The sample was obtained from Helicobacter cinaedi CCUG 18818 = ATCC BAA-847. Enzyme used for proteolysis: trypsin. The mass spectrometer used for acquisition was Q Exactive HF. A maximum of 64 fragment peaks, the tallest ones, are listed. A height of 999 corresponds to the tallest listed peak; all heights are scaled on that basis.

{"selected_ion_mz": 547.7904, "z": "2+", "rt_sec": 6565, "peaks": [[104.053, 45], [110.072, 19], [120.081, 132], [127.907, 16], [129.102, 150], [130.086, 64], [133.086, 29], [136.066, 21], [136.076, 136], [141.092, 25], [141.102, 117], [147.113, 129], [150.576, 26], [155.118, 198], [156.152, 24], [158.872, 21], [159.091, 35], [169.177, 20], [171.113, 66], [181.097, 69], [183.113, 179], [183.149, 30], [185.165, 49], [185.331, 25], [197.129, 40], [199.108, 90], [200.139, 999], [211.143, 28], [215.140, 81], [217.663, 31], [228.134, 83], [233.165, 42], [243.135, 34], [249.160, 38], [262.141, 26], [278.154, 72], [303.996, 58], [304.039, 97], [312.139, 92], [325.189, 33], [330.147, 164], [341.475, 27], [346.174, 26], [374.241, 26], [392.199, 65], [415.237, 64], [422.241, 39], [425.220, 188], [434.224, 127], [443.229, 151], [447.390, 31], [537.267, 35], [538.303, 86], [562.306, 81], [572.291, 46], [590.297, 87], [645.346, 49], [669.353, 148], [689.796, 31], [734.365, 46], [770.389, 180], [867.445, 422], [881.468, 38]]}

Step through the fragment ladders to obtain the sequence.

The precursor is at m/z 547.7904, its charge is 2+, and its neutral mass is 1093.566 Da.

y-ion ladder, read starting at the C-terminus, from H2O plus a proton (19.018):
y1 147.113: +128.095 = K
y2 278.154: +131.041 = M
y3 425.220: +147.066 = F
y4 538.303: +113.083 = L/I
y5 669.353: +131.050 = M
y6 770.389: +101.036 = T
y7 867.445: +97.056 = P
The whole peptide (MH+) lies 227.13 above the last y ion, matching tentatively A + R, or L/I + N, or Q + V, order unknown

b-ion ladder, read starting at the N-terminus, from a single proton (1.007):
b2 228.134: +227.127 = tentatively A + R, or L/I + N, or Q + V, order unknown
b3 325.189: +97.055 = P

From these steps alone: <227.127>PTMLFMK. Mass does not tell L from I, so L stands for either.

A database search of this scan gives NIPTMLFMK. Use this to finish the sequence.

227.127 Da is NI, whose residues add up to 227.127.
Calculated mass 1093.566 Da; observed 1093.566 Da.

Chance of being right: 99%
Assignments:
ion	m/z
y1	147.113
y2	278.154
y3	425.220
y4	538.303
y5	669.353
y6	770.389
y7	867.445
y7 2+	434.224
b2	228.134
b3	325.189
y1-H2O	129.102
y1-NH3	130.086
a2	200.139
int(PT-CO)	171.113
int(PT-H2O)	181.097
int(IP-CO)	183.149
int(PT)	199.108
int(IP)	211.143
int(PTM-H2O)	312.139
int(PTM)	330.147
int(MLF)	392.199
int(IPTM)	443.229
int(PTMLF)	590.297
Imm-M	104.053
Imm-F	120.081